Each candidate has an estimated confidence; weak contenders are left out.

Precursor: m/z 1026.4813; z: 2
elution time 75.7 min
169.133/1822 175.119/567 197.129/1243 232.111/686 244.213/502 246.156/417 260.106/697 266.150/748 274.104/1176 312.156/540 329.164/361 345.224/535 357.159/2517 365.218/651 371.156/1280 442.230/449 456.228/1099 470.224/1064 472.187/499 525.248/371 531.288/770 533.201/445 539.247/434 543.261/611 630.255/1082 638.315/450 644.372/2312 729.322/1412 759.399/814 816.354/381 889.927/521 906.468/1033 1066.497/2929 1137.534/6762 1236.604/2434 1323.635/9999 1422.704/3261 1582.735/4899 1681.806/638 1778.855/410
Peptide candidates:
  SADPVC[Carbamidomethyl]VSVAC[Carbamidomethyl]FDLGEVAR [99%]
Chemical formula: C86H138N24O30S2; Error: +1.4 ppm; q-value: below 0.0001; Source protein: V-type proton ATPase subunit H (EHI_068750, C4LU65); Protein positions: 375-393; Protein's organism: Entamoeba histolytica; Observed mass: 2050.948 Da
Annotated peaks:
m/z 169.133: internal-PV-CO
m/z 175.119: y1
m/z 197.129: internal-PV
m/z 232.111: internal-VC[Carbamidomethyl]-CO
m/z 246.156: y2
m/z 260.106: internal-VC[Carbamidomethyl]
m/z 274.104: b3
m/z 312.156: internal-DPV
m/z 345.224: y3
m/z 357.159: internal-PVC[Carbamidomethyl]
m/z 371.156: b4
m/z 442.230: a5
m/z 456.228: internal-PVC[Carbamidomethyl]V
m/z 470.224: b5
m/z 472.187: internal-DPVC[Carbamidomethyl]
m/z 531.288: y5
m/z 543.261: internal-PVC[Carbamidomethyl]VS
m/z 630.255: b6
m/z 644.372: y6
m/z 729.322: b7
m/z 759.399: y7
m/z 816.354: b8
m/z 889.927: y16^2
m/z 906.468: y8
m/z 1066.497: y9
m/z 1137.534: y10
m/z 1236.604: y11
m/z 1323.635: y12
m/z 1422.704: y13
m/z 1582.735: y14
m/z 1681.806: y15
m/z 1778.855: y16

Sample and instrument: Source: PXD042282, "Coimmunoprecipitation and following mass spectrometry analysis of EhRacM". Sample origin: Entamoeba histolytica HM-1:IMSS. Conditions of this sample: strain: HM-1:IMSS; material: trophozoites; genotype: HA-EhRacM overexpression; treatment: DSP crosslinking; medium: BIS medium; extract: anti-HA co-immunoprecipitation eluate. Protease for the digest: trypsin. Recorded on Orbitrap Fusion Lumos.